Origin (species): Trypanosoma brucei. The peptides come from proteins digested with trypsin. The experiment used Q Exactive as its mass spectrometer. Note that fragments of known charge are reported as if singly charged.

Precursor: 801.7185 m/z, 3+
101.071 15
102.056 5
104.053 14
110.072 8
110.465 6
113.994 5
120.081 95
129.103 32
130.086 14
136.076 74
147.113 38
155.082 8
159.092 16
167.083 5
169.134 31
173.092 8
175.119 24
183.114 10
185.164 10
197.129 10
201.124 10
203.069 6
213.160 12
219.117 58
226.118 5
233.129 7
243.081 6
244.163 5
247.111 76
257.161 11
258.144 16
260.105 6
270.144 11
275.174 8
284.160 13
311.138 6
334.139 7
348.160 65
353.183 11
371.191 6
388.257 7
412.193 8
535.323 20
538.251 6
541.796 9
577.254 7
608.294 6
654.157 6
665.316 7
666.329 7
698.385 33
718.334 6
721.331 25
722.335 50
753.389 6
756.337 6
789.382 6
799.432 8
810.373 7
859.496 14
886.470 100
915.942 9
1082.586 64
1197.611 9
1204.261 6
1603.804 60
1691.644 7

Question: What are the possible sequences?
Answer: M[+15.9949]VTPTATASDTDNPVSTYFLQK (confident)

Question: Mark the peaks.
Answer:
101.07 imm Q
104.05 imm M
120.08 imm F
129.10 y1-H2O
130.09 y1-NH3
136.08 imm Y
147.11 y1
155.08 internal TA-H2O
169.13 internal PV-CO
173.09 internal TA
183.11 b2-CH4SO
197.13 internal PV
201.12 internal VT
219.12 a2
247.11 b2
257.16 y2-H2O
258.14 y2-NH3
270.14 internal PTA
275.17 y2
284.16 b3-CH4SO
311.14 internal YF
348.16 b3
371.19 internal TPTA
388.26 y3
535.32 y4
541.80 y9 2+
698.39 y5
718.33 b7
789.38 b8
799.43 y6
886.47 y7
1082.59 y9

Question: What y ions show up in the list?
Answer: y1, y2, y3, y4, y5, y6, y7 and y9.

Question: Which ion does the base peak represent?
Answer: Peak m/z 886.470 -> y7: the last 7 residues (STYFLQK), charge 1+.